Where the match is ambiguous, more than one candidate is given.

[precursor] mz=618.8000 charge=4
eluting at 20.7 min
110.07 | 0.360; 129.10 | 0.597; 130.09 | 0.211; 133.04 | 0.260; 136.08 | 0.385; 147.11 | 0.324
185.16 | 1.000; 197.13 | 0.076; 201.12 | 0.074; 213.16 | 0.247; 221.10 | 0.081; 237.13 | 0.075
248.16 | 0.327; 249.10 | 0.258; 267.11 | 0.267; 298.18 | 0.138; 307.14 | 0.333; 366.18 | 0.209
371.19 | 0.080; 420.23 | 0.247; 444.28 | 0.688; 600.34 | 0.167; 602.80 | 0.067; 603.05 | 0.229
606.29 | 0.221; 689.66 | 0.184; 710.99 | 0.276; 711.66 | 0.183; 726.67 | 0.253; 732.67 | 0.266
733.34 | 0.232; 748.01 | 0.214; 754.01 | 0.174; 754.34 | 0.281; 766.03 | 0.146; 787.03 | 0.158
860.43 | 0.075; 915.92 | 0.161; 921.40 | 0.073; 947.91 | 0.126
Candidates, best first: {"LVEHVKEEC[Carbamidomethyl]DRLGPGM[Oxidation]ADIC[Carbamidomethyl]K": "90%"}
Protein: Prosaposin (PSAP, P07602) | Stretches of unproven order: H4-V5, K6-G15, A17-D18
Ions assigned: 110.07 [immonium H] | 129.10 [y1-H2O] | 130.09 [y1-NH3] | 133.04 [immonium C(cam)] | 147.11 [y1] | 185.16 [a2] | 213.16 [b2] | 307.14 [y2] | 366.18 [int VEH] | 420.23 [y3] | 602.80 [parent-CH4SO^4+] | 606.29 [y5] | 710.99 [y18^3+] | 754.01 [y19^3+] | 754.34 [y19^3+ isotope] | 787.03 [y20^3+] | 860.43 [b15^2+] | 915.92 [y16-CH4SO^2+] | 947.91 [y16^2+]

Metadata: Taxon: Homo sapiens. Experimental condition: material: urine; clinical group: healthy; extract: protein fraction (ultrafiltration retentate, digested); fraction: fraction 7-9; method: LC-MS/MS, Q Exactive. Tandem mass spectra were obtained by HCD.